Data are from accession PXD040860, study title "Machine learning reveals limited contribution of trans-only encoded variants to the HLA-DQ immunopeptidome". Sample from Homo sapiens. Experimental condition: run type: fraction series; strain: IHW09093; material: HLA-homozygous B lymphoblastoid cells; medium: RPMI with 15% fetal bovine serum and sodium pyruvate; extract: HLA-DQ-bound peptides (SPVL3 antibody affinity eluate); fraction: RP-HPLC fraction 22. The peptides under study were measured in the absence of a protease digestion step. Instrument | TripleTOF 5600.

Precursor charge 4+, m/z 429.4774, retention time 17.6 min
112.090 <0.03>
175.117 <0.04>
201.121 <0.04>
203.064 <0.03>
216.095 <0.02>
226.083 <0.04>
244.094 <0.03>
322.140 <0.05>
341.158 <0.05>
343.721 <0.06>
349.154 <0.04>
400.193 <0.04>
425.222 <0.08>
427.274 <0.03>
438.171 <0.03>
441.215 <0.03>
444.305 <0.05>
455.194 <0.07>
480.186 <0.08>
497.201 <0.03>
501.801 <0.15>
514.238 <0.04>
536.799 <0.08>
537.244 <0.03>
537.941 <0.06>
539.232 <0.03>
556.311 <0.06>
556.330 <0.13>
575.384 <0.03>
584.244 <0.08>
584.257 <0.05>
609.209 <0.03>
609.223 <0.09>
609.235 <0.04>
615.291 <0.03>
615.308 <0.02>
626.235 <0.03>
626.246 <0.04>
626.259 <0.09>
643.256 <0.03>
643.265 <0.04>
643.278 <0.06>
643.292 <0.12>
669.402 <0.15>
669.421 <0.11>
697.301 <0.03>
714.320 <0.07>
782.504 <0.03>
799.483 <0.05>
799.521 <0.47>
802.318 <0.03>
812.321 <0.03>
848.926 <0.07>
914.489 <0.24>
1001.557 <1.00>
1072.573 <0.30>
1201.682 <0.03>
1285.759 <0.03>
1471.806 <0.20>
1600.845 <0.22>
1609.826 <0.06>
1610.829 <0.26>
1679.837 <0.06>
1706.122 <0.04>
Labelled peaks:
175.117 → y1+ +R
444.305 → y3+ +RL
343.721 → y5++ +LE
799.521 → y6+ +L
1001.557 → y8+ +SD
536.799 → y9++ +A
1201.682 → y10+ +E
1471.806 → y12+ +RN
1600.845 → y13+ +E
244.094 → b2+ +NE
400.193 → b3+ +R
514.238 → b4+ +N
643.278 → b5+ +E
322.140 → b5++
714.320 → b6+ +A
427.274 → y3-NH3+
556.311 → y4-NH3+
669.402 → y5-NH3+
782.504 → y6-NH3+
226.083 → b2-H2O+
497.201 → b4-NH3+
626.259 → b5-NH3+
697.301 → b6-NH3+
349.154 → b6-NH3++
216.095 → a2+
615.291 → a5+
425.222 → prec-NH3++++
203.064 → int(SD)
112.090 → immonium R-NH3
Sequences that fit:
- NERNEASDLLERLR - 99%
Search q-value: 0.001 | Protein match: Low affinity immunoglobulin epsilon Fc receptor (FCER2, P06734) | Organism: Homo sapiens | Neutral mass: 1713.880 Da | Order not fixed by the main ion series: S7-D8, L10-E11, R12-L13